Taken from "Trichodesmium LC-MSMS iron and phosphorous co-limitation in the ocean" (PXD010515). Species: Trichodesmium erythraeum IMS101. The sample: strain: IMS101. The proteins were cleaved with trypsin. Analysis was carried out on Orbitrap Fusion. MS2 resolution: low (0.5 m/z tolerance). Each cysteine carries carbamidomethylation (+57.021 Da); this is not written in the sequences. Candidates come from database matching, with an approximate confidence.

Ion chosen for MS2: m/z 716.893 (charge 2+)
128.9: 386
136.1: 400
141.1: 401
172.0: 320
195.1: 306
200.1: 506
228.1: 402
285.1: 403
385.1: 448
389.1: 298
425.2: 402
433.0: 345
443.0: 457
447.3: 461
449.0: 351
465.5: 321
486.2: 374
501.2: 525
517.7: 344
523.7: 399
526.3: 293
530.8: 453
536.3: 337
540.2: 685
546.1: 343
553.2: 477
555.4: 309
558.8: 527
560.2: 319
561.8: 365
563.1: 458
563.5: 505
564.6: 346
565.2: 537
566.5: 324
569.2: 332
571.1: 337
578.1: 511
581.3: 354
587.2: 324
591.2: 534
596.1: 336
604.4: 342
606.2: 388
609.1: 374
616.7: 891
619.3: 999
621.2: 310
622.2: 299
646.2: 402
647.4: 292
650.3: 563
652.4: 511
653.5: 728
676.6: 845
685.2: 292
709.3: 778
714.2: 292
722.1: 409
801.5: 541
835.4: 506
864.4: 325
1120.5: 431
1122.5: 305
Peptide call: QAIAGQTLSPVGYK (0.90)
Modifications: none | Elemental formula: C64H105N17O20 | Calculated mass: 1431.7722 Da | Intensity explained: 14% | Bonds covered: 5 of 13 | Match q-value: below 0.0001 | Species: Trichodesmium erythraeum | Order not shown by the fragments: Q1-A2, A4-Q6, T7-L8, P10-K14
Peak assignments: 136.1 [Y immonium], 172.0 [a2], 200.1 [b2], 285.1 [a3], 563.1 [y5], 569.2 [b6], 650.3 [y6], 864.4 [y8], 1120.5 [y11]